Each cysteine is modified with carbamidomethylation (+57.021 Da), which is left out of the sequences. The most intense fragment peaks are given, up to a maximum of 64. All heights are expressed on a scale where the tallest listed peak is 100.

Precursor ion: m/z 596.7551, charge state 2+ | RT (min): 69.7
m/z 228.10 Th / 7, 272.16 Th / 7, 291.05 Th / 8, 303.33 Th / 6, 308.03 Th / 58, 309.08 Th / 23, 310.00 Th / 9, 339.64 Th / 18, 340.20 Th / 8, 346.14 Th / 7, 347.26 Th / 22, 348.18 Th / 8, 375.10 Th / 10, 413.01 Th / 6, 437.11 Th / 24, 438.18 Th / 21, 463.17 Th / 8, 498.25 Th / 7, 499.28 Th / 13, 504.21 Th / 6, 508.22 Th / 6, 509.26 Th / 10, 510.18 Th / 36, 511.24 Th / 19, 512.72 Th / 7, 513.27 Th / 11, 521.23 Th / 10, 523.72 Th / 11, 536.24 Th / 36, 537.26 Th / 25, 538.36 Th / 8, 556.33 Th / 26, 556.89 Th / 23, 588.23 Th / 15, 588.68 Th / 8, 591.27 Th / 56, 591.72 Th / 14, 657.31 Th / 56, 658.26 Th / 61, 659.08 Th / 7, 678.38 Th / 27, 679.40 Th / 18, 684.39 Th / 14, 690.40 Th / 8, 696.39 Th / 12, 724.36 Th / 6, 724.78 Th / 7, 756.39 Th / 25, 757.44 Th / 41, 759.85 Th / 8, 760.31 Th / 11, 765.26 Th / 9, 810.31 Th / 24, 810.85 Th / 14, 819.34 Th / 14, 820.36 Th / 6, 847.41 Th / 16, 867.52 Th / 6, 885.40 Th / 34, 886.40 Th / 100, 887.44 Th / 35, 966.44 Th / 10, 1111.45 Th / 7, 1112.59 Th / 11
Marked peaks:
- y(3) +GDR, 347.26
- y(4) +Y, 510.18
- y(5) +F, 657.31
- y(6) +V, 756.39
- y(7) +E, 885.40
- b(2) +FC, 308.03
- b(3) +E, 437.11
- b(4) +V, 536.24
- y(2)-H2O, 272.16
- y(7)-H2O, 867.52
- a(4), 508.22
Likeliest peptide: FCEVFYGDR
Certainty: 99%
Monoisotopic mass: 1191.5019 Da
Error: -5.2 ppm
Bond coverage: 5 of 8
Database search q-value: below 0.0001
Observed mass: 1191.496 Da
Order not fixed by the main ion series: F1-C2, G7-R9

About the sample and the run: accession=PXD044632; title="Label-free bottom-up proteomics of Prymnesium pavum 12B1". This one is from Prymnesium parvum. Proteolytic enzyme: trypsin. How were the spectra acquired? On Orbitrap Fusion, using CID. Fragment tolerance: 0.5 m/z.